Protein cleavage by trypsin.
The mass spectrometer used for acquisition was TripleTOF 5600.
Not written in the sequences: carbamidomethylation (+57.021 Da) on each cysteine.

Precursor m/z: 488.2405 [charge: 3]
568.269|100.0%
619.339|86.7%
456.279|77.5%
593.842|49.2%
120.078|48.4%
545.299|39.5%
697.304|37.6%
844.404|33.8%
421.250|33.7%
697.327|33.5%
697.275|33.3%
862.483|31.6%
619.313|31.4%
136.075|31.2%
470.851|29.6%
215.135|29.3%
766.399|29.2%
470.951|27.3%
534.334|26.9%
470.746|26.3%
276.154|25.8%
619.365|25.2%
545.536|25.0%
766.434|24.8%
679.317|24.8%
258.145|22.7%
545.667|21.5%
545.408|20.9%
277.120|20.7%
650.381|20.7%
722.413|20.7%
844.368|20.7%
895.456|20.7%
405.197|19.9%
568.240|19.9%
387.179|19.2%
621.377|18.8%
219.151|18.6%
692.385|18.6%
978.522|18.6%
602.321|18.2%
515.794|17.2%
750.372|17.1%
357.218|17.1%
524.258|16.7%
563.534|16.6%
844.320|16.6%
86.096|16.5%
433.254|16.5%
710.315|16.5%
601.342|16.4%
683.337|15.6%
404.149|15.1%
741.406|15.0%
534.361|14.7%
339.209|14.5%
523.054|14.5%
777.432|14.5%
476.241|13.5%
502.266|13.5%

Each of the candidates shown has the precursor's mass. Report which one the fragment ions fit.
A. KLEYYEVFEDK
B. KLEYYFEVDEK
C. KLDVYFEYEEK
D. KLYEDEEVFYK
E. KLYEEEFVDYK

It is C, KLDVYFEYEEK. Matched b and y ions stand at 0 for A, 1 for B, 10 for C, 0 for D and 0 for E.

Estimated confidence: very strong, 99%
Peak annotations:
86.096	L/I immonium
136.075	Y immonium
258.145	y2-H2O
276.154	y2
339.209	b3-H2O
357.218	b3
405.197	y3
456.279	b4
568.269	y4
601.342	b5-H2O
602.321	b5-NH3
619.339	b5
697.304	y5
766.399	b6
844.368	y6
895.456	b7